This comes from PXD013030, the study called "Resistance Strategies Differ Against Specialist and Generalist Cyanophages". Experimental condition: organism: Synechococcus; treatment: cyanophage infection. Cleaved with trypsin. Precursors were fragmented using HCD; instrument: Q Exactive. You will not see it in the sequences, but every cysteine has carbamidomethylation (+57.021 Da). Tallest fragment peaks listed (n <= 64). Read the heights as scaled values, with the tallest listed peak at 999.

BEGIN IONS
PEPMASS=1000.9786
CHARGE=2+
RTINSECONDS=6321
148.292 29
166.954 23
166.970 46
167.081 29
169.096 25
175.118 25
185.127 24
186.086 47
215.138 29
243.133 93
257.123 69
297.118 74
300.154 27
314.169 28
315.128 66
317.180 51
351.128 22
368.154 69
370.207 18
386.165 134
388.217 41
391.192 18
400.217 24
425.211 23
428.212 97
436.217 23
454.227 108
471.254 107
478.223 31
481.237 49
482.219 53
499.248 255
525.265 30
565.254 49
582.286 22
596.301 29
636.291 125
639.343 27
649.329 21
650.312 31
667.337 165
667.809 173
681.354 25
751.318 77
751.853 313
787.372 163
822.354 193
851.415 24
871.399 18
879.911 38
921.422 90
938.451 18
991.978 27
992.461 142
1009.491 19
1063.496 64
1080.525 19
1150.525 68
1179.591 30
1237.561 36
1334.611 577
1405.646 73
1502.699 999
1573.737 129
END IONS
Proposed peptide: LEGQAPAPSSAAVADASSSER (confident, 99%)
Modifications: none
Formula: C81H133N25O34
Calculated mass: 1999.9447 Da
Precursor mass error: -1.0 ppm
Explained intensity: 89%
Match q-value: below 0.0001
Observed mass: 1999.943 Da
What each peak is:
internal AP: 169.096
y1: 175.118
internal GQ: 186.086
a2: 215.138
b2: 243.133
internal GQA: 257.123
internal EGQ-H2O: 297.118
b3: 300.154
internal EGQ: 315.128
internal EGQA: 386.165
y3: 391.192
a4: 400.217
b4: 428.212
a5: 471.254
y4: 478.223
b5-H2O: 481.237
b5-NH3: 482.219
b5: 499.248
y5: 565.254
b6: 596.301
y6: 636.291
a7: 639.343
b7-H2O: 649.329
b7-NH3: 650.312
b7: 667.337
y14^2+: 667.809
y7: 751.318
y16^2+: 751.853
y17^2+: 787.372
y8: 822.354
b9: 851.415
y19-NH3^2+: 871.399
y19^2+: 879.911
y9: 921.422
b10: 938.451
y10: 992.461
b11: 1009.491
y11: 1063.496
b12: 1080.525
y12: 1150.525
b13: 1179.591
y13: 1237.561
y14: 1334.611
y15: 1405.646
y16: 1502.699
y17: 1573.737